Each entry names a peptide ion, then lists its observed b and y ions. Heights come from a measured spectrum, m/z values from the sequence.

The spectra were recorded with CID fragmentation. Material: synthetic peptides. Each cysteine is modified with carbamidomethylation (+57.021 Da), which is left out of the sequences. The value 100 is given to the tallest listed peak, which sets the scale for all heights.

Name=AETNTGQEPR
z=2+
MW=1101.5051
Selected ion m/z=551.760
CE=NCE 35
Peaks
	MZ=516.241|INT=100 y_9(2+)
	MZ=529.273|INT=96 y_4
	MZ=451.720|INT=72 y_8(2+)
	MZ=272.172|INT=60 y_2
	MZ=201.087|INT=43 b_2
	MZ=902.433|INT=32 y_8
	MZ=586.294|INT=32 y_5
	MZ=928.401|INT=30 b_9
	MZ=175.119|INT=24 y_1
	MZ=831.348|INT=24 b_8
	MZ=801.385|INT=22 y_7
	MZ=401.196|INT=17 y_7(2+)
	MZ=401.214|INT=17 y_3
	MZ=687.342|INT=14 y_6
	MZ=416.178|INT=11 b_4
	MZ=574.247|INT=8 b_6
	MZ=302.135|INT=6 b_3
	MZ=344.175|INT=3 y_6(2+)
//

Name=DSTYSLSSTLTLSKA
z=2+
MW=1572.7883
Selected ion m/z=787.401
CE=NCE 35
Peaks
	MZ=729.888|INT=100 y_14(2+)
	MZ=907.509|INT=68 y_9
	MZ=742.878|INT=65 b_14(2+)
	MZ=519.314|INT=45 y_5
	MZ=733.445|INT=41 y_7
	MZ=754.325|INT=38 b_7
	MZ=1107.626|INT=37 y_11
	MZ=1020.594|INT=31 y_10
	MZ=1356.653|INT=30 b_13
	MZ=820.477|INT=28 y_8
	MZ=667.293|INT=24 b_6
	MZ=632.398|INT=20 y_6
	MZ=1270.689|INT=20 y_12
	MZ=686.372|INT=19 y_13(2+)
	MZ=305.182|INT=18 y_3
	MZ=418.266|INT=18 y_4
	MZ=1269.621|INT=18 b_12
	MZ=1055.489|INT=16 b_10
	MZ=1156.537|INT=15 b_11
	MZ=554.209|INT=8 b_5
	MZ=554.316|INT=8 y_11(2+)
	MZ=635.848|INT=7 y_12(2+)
	MZ=841.357|INT=7 b_8
	MZ=467.177|INT=6 b_4
	MZ=942.405|INT=5 b_9
	MZ=304.114|INT=2 b_3
	MZ=367.226|INT=2 y_7(2+)
	MZ=454.258|INT=1 y_9(2+)
	MZ=1371.737|INT=1 y_13
//

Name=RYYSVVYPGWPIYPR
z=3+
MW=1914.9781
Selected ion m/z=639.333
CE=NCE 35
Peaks
	MZ=493.266|INT=100 y_8(2+)
	MZ=645.372|INT=59 y_5
	MZ=931.467|INT=49 b_7
	MZ=768.404|INT=27 b_6
	MZ=574.798|INT=25 y_9(2+)
	MZ=985.525|INT=25 y_8
	MZ=822.914|INT=20 b_13(2+)
	MZ=466.237|INT=19 b_7(2+)
	MZ=323.190|INT=10 y_5(2+)
	MZ=543.274|INT=7 b_9(2+)
	MZ=514.764|INT=6 b_8(2+)
	MZ=669.336|INT=6 b_5
	MZ=1085.542|INT=5 b_9
	MZ=435.235|INT=5 y_3
	MZ=684.840|INT=5 b_11(2+)
	MZ=272.172|INT=5 y_2
	MZ=741.382|INT=5 b_12(2+)
	MZ=624.332|INT=5 y_10(2+)
	MZ=888.473|INT=4 y_7
	MZ=384.706|INT=4 b_6(2+)
	MZ=1271.621|INT=4 b_10
	MZ=831.451|INT=4 y_6
	MZ=416.229|INT=4 y_6(2+)
	MZ=548.319|INT=3 y_4
	MZ=1148.589|INT=2 y_9
	MZ=483.235|INT=1 b_3
	MZ=871.440|INT=1 b_14(2+)
	MZ=335.171|INT=1 b_5(2+)
	MZ=717.382|INT=1 y_12(2+)
	MZ=218.121|INT=1 y_3(2+)
	MZ=242.121|INT=1 b_3(2+)
	MZ=320.172|INT=1 b_2
	MZ=570.267|INT=1 b_4
	MZ=1028.520|INT=1 b_8
	MZ=673.866|INT=1 y_11(2+)
	MZ=880.446|INT=1 y_14(2+)
//

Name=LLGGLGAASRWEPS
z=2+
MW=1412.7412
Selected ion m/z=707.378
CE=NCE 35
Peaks
	MZ=1211.653|INT=100 b_12
	MZ=606.330|INT=29 b_12(2+)
	MZ=960.453|INT=22 y_9
	MZ=832.395|INT=13 y_7
	MZ=1082.611|INT=13 b_11
	MZ=761.358|INT=12 y_6
	MZ=203.103|INT=10 y_2
	MZ=654.857|INT=9 b_13(2+)
	MZ=896.531|INT=9 b_10
	MZ=903.432|INT=5 y_8
	MZ=1187.580|INT=5 y_12
	MZ=674.326|INT=5 y_5
	MZ=454.302|INT=5 b_5
	MZ=653.398|INT=4 b_8
	MZ=582.361|INT=4 b_7
	MZ=594.294|INT=3 y_12(2+)
	MZ=341.218|INT=3 b_4
	MZ=518.225|INT=2 y_4
	MZ=541.809|INT=2 b_11(2+)
	MZ=332.145|INT=2 y_3
	MZ=1073.537|INT=2 y_10
	MZ=650.836|INT=2 y_13(2+)
	MZ=740.430|INT=2 b_9
	MZ=511.324|INT=1 b_6
	MZ=1130.559|INT=1 y_11
	MZ=565.783|INT=1 y_11(2+)
	MZ=537.272|INT=1 y_10(2+)
	MZ=227.175|INT=1 b_2
	MZ=284.197|INT=1 b_3
	MZ=448.769|INT=1 b_10(2+)
	MZ=452.220|INT=1 y_8(2+)
	MZ=1300.664|INT=1 y_13
	MZ=1308.706|INT=1 b_13
//

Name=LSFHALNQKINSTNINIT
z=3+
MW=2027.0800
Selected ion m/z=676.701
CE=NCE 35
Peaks
	MZ=898.476|INT=100 b_16(2+)
	MZ=955.018|INT=40 b_17(2+)
	MZ=841.455|INT=24 b_15(2+)
	MZ=784.913|INT=10 b_14(2+)
	MZ=633.851|INT=8 b_11(2+)
	MZ=623.344|INT=4 y_11(2+)
	MZ=574.320|INT=4 y_5
	MZ=727.891|INT=3 b_13(2+)
	MZ=576.830|INT=3 b_10(2+)
	MZ=559.314|INT=3 y_10(2+)
	MZ=556.288|INT=2 b_5
	MZ=485.251|INT=2 b_4
	MZ=520.288|INT=2 b_9(2+)
	MZ=911.473|INT=1 b_8
	MZ=233.150|INT=1 y_2
	MZ=347.193|INT=1 y_3
	MZ=783.415|INT=1 b_7
	MZ=876.442|INT=1 y_8
	MZ=762.399|INT=1 y_7
	MZ=392.211|INT=1 b_7(2+)
	MZ=456.240|INT=1 b_8(2+)
	MZ=669.372|INT=1 b_6
	MZ=460.277|INT=1 y_4
	MZ=348.192|INT=1 b_3
	MZ=772.426|INT=1 y_14(2+)
	MZ=989.526|INT=1 y_9
	MZ=243.129|INT=1 b_4(2+)
	MZ=914.489|INT=1 y_16(2+)
	MZ=1039.568|INT=1 b_9
	MZ=736.907|INT=1 y_13(2+)
	MZ=1117.621|INT=1 y_10
	MZ=201.123|INT=1 b_2
	MZ=1152.652|INT=1 b_10
	MZ=335.190|INT=1 b_6(2+)
	MZ=1245.680|INT=1 y_11
	MZ=1353.727|INT=1 b_12
	MZ=1681.902|INT=1 b_15
	MZ=1266.695|INT=1 b_11
	MZ=680.365|INT=1 y_12(2+)
//

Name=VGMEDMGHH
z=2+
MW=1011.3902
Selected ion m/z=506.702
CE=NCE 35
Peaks
	MZ=457.168|INT=100 y_8(2+)
	MZ=428.657|INT=79 y_7(2+)
	MZ=429.168|INT=79 b_8(2+)
	MZ=596.225|INT=58 y_5
	MZ=481.198|INT=46 y_4
	MZ=725.267|INT=46 y_6
	MZ=857.328|INT=33 b_8
	MZ=913.329|INT=25 y_8
	MZ=532.207|INT=24 b_5
	MZ=856.308|INT=19 y_7
	MZ=350.157|INT=19 y_3
	MZ=417.180|INT=15 b_4
	MZ=156.077|INT=10 y_1
	MZ=288.138|INT=7 b_3
	MZ=663.248|INT=5 b_6
	MZ=293.136|INT=3 y_2
	MZ=363.137|INT=3 y_6(2+)
	MZ=720.269|INT=2 b_7
	MZ=157.097|INT=2 b_2
	MZ=298.616|INT=1 y_5(2+)
	MZ=241.102|INT=1 y_4(2+)
//

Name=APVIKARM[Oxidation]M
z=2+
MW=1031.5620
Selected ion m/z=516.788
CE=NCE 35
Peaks
	MZ=442.263|INT=100 b_8(2+)
	MZ=481.270|INT=77 y_8(2+)
	MZ=652.327|INT=66 y_5
	MZ=765.411|INT=64 y_6
	MZ=432.743|INT=49 y_7(2+)
	MZ=524.232|INT=40 y_4
	MZ=883.518|INT=39 b_8
	MZ=453.195|INT=28 y_3
	MZ=268.166|INT=26 b_3
	MZ=381.250|INT=25 b_4
	MZ=864.479|INT=20 y_7
	MZ=509.345|INT=13 b_5
	MZ=383.209|INT=13 y_6(2+)
	MZ=169.097|INT=12 b_2
	MZ=736.483|INT=10 b_7
	MZ=368.745|INT=9 b_7(2+)
	MZ=326.667|INT=9 y_5(2+)
	MZ=580.382|INT=7 b_6
	MZ=297.094|INT=7 y_2
	MZ=150.058|INT=6 y_1
	MZ=255.176|INT=1 b_5(2+)
	MZ=961.532|INT=1 y_8
//

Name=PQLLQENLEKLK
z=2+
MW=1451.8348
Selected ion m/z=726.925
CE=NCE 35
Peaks
	MZ=709.388|INT=100 b_6
	MZ=1227.731|INT=58 y_10
	MZ=1114.647|INT=53 y_9
	MZ=1001.563|INT=49 y_8
	MZ=653.872|INT=37 b_11(2+)
	MZ=339.203|INT=36 b_3
	MZ=873.504|INT=32 y_7
	MZ=226.119|INT=28 b_2
	MZ=1065.557|INT=27 b_9
	MZ=678.398|INT=25 y_11(2+)
	MZ=744.461|INT=23 y_6
	MZ=614.369|INT=22 y_10(2+)
	MZ=452.287|INT=20 b_4
	MZ=1193.652|INT=18 b_10
	MZ=1306.737|INT=17 b_11
	MZ=580.345|INT=15 b_5
	MZ=388.292|INT=14 y_3
	MZ=517.334|INT=12 y_4
	MZ=630.419|INT=11 y_5
	MZ=936.515|INT=8 b_8
	MZ=260.197|INT=8 y_2
	MZ=823.431|INT=6 b_7
	MZ=597.330|INT=4 b_10(2+)
	MZ=501.285|INT=1 y_8(2+)
	MZ=1355.789|INT=1 y_11
	MZ=437.256|INT=1 y_7(2+)
//

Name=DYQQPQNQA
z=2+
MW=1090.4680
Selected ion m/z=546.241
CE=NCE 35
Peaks
	MZ=557.268|INT=100 y_5
	MZ=535.215|INT=64 b_4
	MZ=407.156|INT=14 b_3
	MZ=760.326|INT=8 b_6
	MZ=685.326|INT=7 y_6
	MZ=332.156|INT=6 y_3
	MZ=874.369|INT=4 b_7
	MZ=460.215|INT=3 y_4
	MZ=279.098|INT=3 b_2
	MZ=632.267|INT=1 b_5
	MZ=218.114|INT=1 y_2
	MZ=813.385|INT=1 y_7
	MZ=1002.428|INT=1 b_8
	MZ=976.448|INT=1 y_8
//

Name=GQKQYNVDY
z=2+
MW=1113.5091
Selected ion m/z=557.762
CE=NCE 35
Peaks
	MZ=467.225|INT=100 b_8(2+)
	MZ=818.416|INT=84 b_7
	MZ=297.108|INT=75 y_2
	MZ=933.442|INT=40 b_8
	MZ=605.304|INT=32 b_5
	MZ=929.436|INT=27 y_7
	MZ=801.341|INT=23 y_6
	MZ=182.081|INT=22 y_1
	MZ=510.219|INT=20 y_4
	MZ=719.347|INT=20 b_6
	MZ=442.241|INT=14 b_4
	MZ=396.177|INT=14 y_3
	MZ=673.283|INT=13 y_5
	MZ=186.087|INT=11 b_2
	MZ=409.711|INT=7 b_7(2+)
	MZ=314.182|INT=4 b_3
	MZ=529.251|INT=3 y_8(2+)
	MZ=360.177|INT=3 b_6(2+)
	MZ=465.222|INT=1 y_7(2+)
	MZ=221.624|INT=1 b_4(2+)
	MZ=1057.495|INT=1 y_8
//

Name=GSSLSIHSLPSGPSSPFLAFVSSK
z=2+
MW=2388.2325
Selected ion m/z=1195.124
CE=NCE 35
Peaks
	MZ=1507.779|INT=100 y_15
	MZ=882.468|INT=36 b_9
	MZ=1707.895|INT=13 y_17
	MZ=751.435|INT=9 y_7
	MZ=769.384|INT=8 b_8
	MZ=979.521|INT=8 b_10
	MZ=979.523|INT=8 y_19(2+)
	MZ=1620.863|INT=8 y_16
	MZ=1844.954|INT=6 y_18
	MZ=1123.574|INT=6 b_12
	MZ=995.556|INT=6 y_9
	MZ=1822.933|INT=5 b_19
	MZ=1082.588|INT=5 y_10
	MZ=854.451|INT=5 y_17(2+)
	MZ=682.352|INT=5 b_7
	MZ=1970.002|INT=4 b_20
	MZ=638.351|INT=4 y_6
	MZ=1266.673|INT=3 y_12
	MZ=1751.896|INT=3 b_18
	MZ=1410.726|INT=3 y_14
	MZ=567.314|INT=3 y_5
	MZ=1166.613|INT=2 y_23(2+)
	MZ=1394.691|INT=2 b_15
	MZ=1066.553|INT=2 b_11
	MZ=1078.555|INT=1 b_22(2+)
	MZ=1169.620|INT=1 y_11
	MZ=420.245|INT=1 y_4
	MZ=1638.812|INT=1 b_17
	MZ=819.910|INT=1 b_17(2+)
	MZ=1958.038|INT=1 y_19
	MZ=1035.039|INT=1 b_21(2+)
	MZ=898.503|INT=1 y_8
	MZ=1023.039|INT=1 y_20(2+)
	MZ=562.291|INT=1 b_12(2+)
	MZ=1123.097|INT=1 y_22(2+)
	MZ=1220.627|INT=1 b_13
//

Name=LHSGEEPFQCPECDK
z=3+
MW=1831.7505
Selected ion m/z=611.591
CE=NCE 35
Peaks
	MZ=593.253|INT=100 b_10(2+)
	MZ=648.266|INT=54 y_5
	MZ=808.296|INT=50 y_6
	MZ=513.238|INT=39 b_9(2+)
	MZ=468.681|INT=28 y_7(2+)
	MZ=653.289|INT=22 b_6
	MZ=449.209|INT=19 b_8(2+)
	MZ=936.355|INT=17 y_7
	MZ=404.652|INT=16 y_6(2+)
	MZ=590.742|INT=15 y_9(2+)
	MZ=897.410|INT=15 b_8
	MZ=375.674|INT=14 b_7(2+)
	MZ=791.811|INT=14 y_13(2+)
	MZ=324.637|INT=10 y_5(2+)
	MZ=786.316|INT=9 b_13(2+)
	MZ=843.830|INT=9 b_14(2+)
	MZ=1025.469|INT=6 b_9
	MZ=706.301|INT=6 b_12(2+)
	MZ=655.263|INT=5 y_10(2+)
	MZ=524.246|INT=5 b_5
	MZ=750.342|INT=4 b_7
	MZ=422.170|INT=3 y_3
	MZ=1185.499|INT=3 b_10
	MZ=251.150|INT=3 b_2
	MZ=551.213|INT=3 y_4
	MZ=262.140|INT=2 y_2
	MZ=395.204|INT=1 b_4
	MZ=1083.423|INT=1 y_8
	MZ=641.780|INT=1 b_11(2+)
	MZ=327.148|INT=1 b_6(2+)
	MZ=338.182|INT=1 b_3
	MZ=276.110|INT=1 y_4(2+)
	MZ=860.341|INT=1 y_14(2+)
	MZ=542.215|INT=1 y_8(2+)
	MZ=1180.476|INT=1 y_9
	MZ=719.784|INT=1 y_11(2+)
	MZ=748.295|INT=1 y_12(2+)
	MZ=198.106|INT=1 b_4(2+)
//

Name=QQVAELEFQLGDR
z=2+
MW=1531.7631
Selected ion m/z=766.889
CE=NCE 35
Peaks
	MZ=977.505|INT=100 y_8
	MZ=735.378|INT=96 y_6
	MZ=864.421|INT=94 y_7
	MZ=460.251|INT=56 y_4
	MZ=1177.585|INT=51 y_10
	MZ=1106.548|INT=51 y_9
	MZ=588.310|INT=44 y_5
	MZ=347.167|INT=37 y_3
	MZ=1276.653|INT=28 y_11
	MZ=1186.610|INT=14 b_10
	MZ=1073.526|INT=11 b_9
	MZ=290.146|INT=11 y_2
	MZ=669.357|INT=11 b_6
	MZ=798.399|INT=11 b_7
	MZ=945.468|INT=10 b_8
	MZ=589.296|INT=9 y_10(2+)
	MZ=638.830|INT=8 y_11(2+)
	MZ=556.273|INT=6 b_5
	MZ=356.193|INT=6 b_3
	MZ=257.124|INT=5 b_2
	MZ=1243.632|INT=5 b_11
	MZ=1358.659|INT=4 b_12
	MZ=427.230|INT=3 b_4
	MZ=489.256|INT=2 y_8(2+)
	MZ=553.777|INT=1 y_9(2+)
	MZ=1404.712|INT=1 y_12
	MZ=368.193|INT=1 y_6(2+)
//

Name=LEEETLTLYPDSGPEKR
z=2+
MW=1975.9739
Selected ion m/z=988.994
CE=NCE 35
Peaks
	MZ=885.442|INT=100 y_8
	MZ=1048.506|INT=76 y_9
	MZ=673.363|INT=50 y_6
	MZ=1262.638|INT=40 y_11
	MZ=1161.590|INT=27 y_10
	MZ=867.931|INT=12 y_15(2+)
	MZ=1375.722|INT=9 y_12
	MZ=1092.546|INT=8 b_9
	MZ=929.483|INT=6 b_8
	MZ=816.399|INT=5 b_7
	MZ=788.390|INT=5 y_7
	MZ=1476.769|INT=5 y_13
	MZ=586.331|INT=4 y_5
	MZ=303.214|INT=4 y_2
	MZ=715.351|INT=3 b_6
	MZ=738.888|INT=3 y_13(2+)
	MZ=602.267|INT=3 b_5
	MZ=803.410|INT=3 y_14(2+)
	MZ=1304.626|INT=3 b_11
	MZ=501.219|INT=2 b_4
	MZ=529.309|INT=2 y_4
	MZ=372.177|INT=2 b_3
	MZ=1674.775|INT=1 b_15
	MZ=688.364|INT=1 y_12(2+)
	MZ=631.822|INT=1 y_11(2+)
	MZ=1802.870|INT=1 b_16
	MZ=524.757|INT=1 y_9(2+)
	MZ=932.452|INT=1 y_16(2+)
	MZ=1605.812|INT=1 y_14
	MZ=1734.854|INT=1 y_15
	MZ=443.225|INT=1 y_8(2+)
	MZ=1448.679|INT=1 b_13
	MZ=1189.599|INT=1 b_10
	MZ=1391.658|INT=1 b_12
	MZ=581.299|INT=1 y_10(2+)
	MZ=432.257|INT=1 y_3
//